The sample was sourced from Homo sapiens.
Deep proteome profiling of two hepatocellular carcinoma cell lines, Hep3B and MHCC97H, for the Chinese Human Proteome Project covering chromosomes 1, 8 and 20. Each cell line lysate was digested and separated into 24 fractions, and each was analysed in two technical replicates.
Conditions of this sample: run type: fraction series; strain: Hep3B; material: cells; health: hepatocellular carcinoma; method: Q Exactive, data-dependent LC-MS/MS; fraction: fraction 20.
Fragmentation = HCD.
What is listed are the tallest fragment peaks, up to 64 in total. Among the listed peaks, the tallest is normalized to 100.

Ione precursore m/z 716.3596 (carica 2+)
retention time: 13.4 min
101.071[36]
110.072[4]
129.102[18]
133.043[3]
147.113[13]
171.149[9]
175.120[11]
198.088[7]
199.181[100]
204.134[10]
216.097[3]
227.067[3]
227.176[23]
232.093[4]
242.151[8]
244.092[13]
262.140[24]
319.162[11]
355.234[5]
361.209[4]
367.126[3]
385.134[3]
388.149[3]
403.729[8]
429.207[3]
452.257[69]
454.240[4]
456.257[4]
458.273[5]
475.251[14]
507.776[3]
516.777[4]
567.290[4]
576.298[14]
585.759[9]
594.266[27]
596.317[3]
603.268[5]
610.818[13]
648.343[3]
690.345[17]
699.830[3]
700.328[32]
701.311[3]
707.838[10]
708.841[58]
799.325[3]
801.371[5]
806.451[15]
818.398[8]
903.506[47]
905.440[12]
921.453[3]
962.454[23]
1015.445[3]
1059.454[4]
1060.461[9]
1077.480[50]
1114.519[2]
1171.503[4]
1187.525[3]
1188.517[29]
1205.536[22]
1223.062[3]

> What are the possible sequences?
LIQDGSQNTNVDK
Confidence: very strong

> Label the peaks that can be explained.
imm. Q at 101.071, y1-H2O at 129.102, y1 at 147.113, int SQ-H2O at 198.088, a2 at 199.181, int SQ at 216.097, b2 at 227.176, int IQ at 242.151, int QD at 244.092, y2 at 262.140, b3 at 355.234, y3 at 361.209, int QDGS at 388.149, int NTNV at 429.207, y4 at 475.251, y5 at 576.298, y11-H2O(2+) at 594.266, y11(2+) at 603.268, y6 at 690.345, precursor-NH3(2+) at 707.838, y7-NH3 at 801.371, y7 at 818.398, y8 at 905.440, y9 at 962.454, y10-NH3 at 1060.461, y10 at 1077.480, y11-H2O at 1187.525, y11-NH3 at 1188.517, y11 at 1205.536

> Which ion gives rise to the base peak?
At m/z 199.181 the ion is a2, which denotes the first 2 residues (LI), charge 1+, minus CO.

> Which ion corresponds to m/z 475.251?
m/z 475.251 is labelled y4, which refers to the last 4 residues (NVDK), charge 1+.

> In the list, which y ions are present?
y1, y2, y3, y4, y5, y6, y7, y8, y9, y10 and y11.

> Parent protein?
Far upstream element-binding protein 2 (KHSRP, Q92945), residues 269 to 281.